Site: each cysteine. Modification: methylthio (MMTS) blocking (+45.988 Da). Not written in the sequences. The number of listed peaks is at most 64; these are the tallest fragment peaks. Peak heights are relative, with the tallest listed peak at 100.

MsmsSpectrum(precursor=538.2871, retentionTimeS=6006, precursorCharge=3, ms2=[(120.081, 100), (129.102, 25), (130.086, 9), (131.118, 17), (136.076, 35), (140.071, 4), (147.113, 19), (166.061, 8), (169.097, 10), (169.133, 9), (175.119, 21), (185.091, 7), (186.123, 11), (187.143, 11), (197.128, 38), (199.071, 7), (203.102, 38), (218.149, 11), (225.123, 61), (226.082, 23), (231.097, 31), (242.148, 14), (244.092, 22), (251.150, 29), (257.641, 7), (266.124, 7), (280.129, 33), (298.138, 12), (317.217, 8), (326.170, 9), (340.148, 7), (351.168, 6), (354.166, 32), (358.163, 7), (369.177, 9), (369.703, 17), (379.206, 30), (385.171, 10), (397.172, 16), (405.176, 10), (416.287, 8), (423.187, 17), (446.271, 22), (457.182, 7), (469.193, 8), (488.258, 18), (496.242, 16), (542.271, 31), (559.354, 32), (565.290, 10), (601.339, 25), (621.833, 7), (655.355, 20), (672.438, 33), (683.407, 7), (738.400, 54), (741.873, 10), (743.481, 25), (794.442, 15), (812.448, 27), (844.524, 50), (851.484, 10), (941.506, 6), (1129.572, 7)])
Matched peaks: 175.119 -> y(1) +R | 488.258 -> y(4) +NAQ | 601.339 -> y(5) +L | 738.400 -> y(6) +H | 369.703 -> y(6) 2+ | 851.484 -> y(7) +I | 1129.572 -> y(9) +DY | 565.290 -> y(9) 2+ | 621.833 -> y(10) 2+ +L | 242.148 -> b(2) +LQ | 741.873 -> y(12)-NH3 2+ | 225.123 -> b(2)-NH3 | 354.166 -> b(3)-NH3 | 340.148 -> internal-ELD-H2O | 358.163 -> internal-ELD | 136.076 -> Y immonium
Ranked matches:
#1 LQELDYIHLNAQR - 99%
Mods: none
Elemental formula: C71H113N21O22
Calculated monoisotopic mass: 1611.8369 Da
Error: +1.6 ppm
Intensity explained: 27%
Bonds covered: 8 of 12
Species: Saccharomyces cerevisiae
Precursor neutral mass: 1611.839 Da
Order not fixed by the main ion series: L1-Q2, D5-Y6, N10-Q12

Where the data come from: Taxon: Saccharomyces cerevisiae. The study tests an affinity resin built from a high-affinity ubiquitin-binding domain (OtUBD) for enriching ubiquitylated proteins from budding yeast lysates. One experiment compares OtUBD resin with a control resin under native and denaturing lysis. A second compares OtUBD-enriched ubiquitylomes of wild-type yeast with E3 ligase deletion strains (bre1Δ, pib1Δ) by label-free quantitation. Conditions of this sample: material: whole cell lysate, affinity pulldown eluate; medium: YPD; time: mid-exponential phase. Digested with trypsin. Mass spectrometer: Q Exactive.